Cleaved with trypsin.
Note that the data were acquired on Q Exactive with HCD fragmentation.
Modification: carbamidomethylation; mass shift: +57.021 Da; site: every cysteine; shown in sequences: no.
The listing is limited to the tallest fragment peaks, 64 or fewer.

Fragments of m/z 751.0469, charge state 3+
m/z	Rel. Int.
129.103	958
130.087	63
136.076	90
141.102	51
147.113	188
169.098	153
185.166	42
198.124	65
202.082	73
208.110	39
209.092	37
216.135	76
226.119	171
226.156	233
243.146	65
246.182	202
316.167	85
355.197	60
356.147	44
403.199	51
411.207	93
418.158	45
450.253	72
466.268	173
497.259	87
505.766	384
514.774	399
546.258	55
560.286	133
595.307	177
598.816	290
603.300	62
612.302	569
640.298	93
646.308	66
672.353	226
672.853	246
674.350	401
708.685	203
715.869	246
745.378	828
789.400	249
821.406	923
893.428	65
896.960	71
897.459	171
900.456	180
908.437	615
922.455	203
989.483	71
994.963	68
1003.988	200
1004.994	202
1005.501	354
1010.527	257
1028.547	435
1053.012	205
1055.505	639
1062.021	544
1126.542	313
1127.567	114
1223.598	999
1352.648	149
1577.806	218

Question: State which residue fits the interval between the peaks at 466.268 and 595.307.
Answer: The interval measures 129.039 and matches glutamate (E), residue mass 129.043.

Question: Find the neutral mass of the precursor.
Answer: 2250.119 Da, i.e. (m/z − 1.00728) × 3.

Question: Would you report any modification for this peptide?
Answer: No.

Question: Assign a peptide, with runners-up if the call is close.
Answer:
1. KNSESKPKEPAFSPEEGYVK	99%

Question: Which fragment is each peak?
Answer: 129.103 -> y1-H2O, 130.087 -> y1-NH3, 136.076 -> imm Y, 141.102 -> PA-CO internal, 147.113 -> y1, 169.098 -> PA internal, 198.124 -> SK-H2O internal, 202.082 -> NS internal, 216.135 -> SK internal, 226.119 -> b2-NH3, 226.156 -> KP internal, 243.146 -> b2, 246.182 -> y2, 316.167 -> PAF internal, 355.197 -> PKE internal, 356.147 -> PEE internal, 403.199 -> PAFS internal, 411.207 -> y7(2+), 418.158 -> NSES internal, 450.253 -> b8(2+), 466.268 -> y4, 505.766 -> b9-H2O(2+), 514.774 -> b9(2+), 546.258 -> b5, 595.307 -> y5, 598.816 -> b11(2+), 603.300 -> y11-H2O(2+), 612.302 -> y11(2+), 672.353 -> b12(2+), 672.853 -> b12(2+) iso1, 674.350 -> b6, 715.869 -> b13(2+), 745.378 -> precursor-NH3(3+), 789.400 -> y14(2+), 821.406 -> y7, 893.428 -> b16(2+), 896.960 -> y16(2+), 908.437 -> y8, 994.963 -> b18-NH3(2+), 1004.994 -> y18(2+), 1005.501 -> y18(2+) iso1, 1010.527 -> b9-H2O, 1028.547 -> b9, 1053.012 -> b19(2+), 1055.505 -> y9, 1062.021 -> y19(2+), 1126.542 -> y10, 1223.598 -> y11, 1352.648 -> y12, 1577.806 -> y14